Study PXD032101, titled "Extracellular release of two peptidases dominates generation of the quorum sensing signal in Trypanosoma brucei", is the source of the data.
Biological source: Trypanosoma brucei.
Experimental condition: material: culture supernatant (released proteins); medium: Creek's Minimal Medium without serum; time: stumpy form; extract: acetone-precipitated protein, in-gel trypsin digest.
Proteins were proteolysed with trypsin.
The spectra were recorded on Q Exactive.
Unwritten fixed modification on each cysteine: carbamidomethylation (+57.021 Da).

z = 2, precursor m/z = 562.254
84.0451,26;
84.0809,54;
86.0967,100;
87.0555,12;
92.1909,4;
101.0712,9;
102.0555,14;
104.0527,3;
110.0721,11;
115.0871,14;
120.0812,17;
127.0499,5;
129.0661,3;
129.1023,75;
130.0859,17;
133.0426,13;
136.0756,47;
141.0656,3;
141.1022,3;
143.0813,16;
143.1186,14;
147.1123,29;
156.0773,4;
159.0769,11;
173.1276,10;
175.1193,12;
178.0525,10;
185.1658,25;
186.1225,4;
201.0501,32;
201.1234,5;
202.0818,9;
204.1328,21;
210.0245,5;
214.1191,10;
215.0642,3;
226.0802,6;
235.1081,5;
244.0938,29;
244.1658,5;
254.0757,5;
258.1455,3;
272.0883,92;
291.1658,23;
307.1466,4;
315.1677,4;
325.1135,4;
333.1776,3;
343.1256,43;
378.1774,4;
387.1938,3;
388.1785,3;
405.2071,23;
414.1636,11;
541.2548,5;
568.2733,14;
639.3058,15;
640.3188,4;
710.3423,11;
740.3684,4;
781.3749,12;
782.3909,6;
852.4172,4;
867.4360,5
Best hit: (+27.99)-DGAAAAAYNSGK
Confidence: high
Theoretical neutral mass: 1122.4942 Da; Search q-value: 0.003; Taxon: Trypanosoma brucei; Observed mass: 1122.493 Da; Order taken from the database: D1-G2
Labelled peaks: 84.0809 -> immonium K-NH3, 87.0555 -> immonium N, 101.0712 -> internal-GA-CO, 115.0871 -> internal-AA-CO, 129.0661 -> internal-GA, 129.1023 -> y1-H2O, 130.0859 -> y1-NH3, 136.0756 -> immonium Y, 143.0813 -> internal-AA, 147.1123 -> y1, 186.1225 -> y2-H2O, 201.0501 -> b2, 202.0818 -> internal-NS, 204.1328 -> y2, 214.1191 -> internal-AAA, 235.1081 -> internal-AY, 244.0938 -> a3, 254.0757 -> b3-H2O, 272.0883 -> b3, 291.1658 -> y3, 325.1135 -> b4-H2O, 343.1256 -> b4, 387.1938 -> y4-H2O, 388.1785 -> y4-NH3, 405.2071 -> y4, 414.1636 -> b5, 568.2733 -> y5, 639.3058 -> y6, 710.3423 -> y7, 781.3749 -> y8, 852.4172 -> y9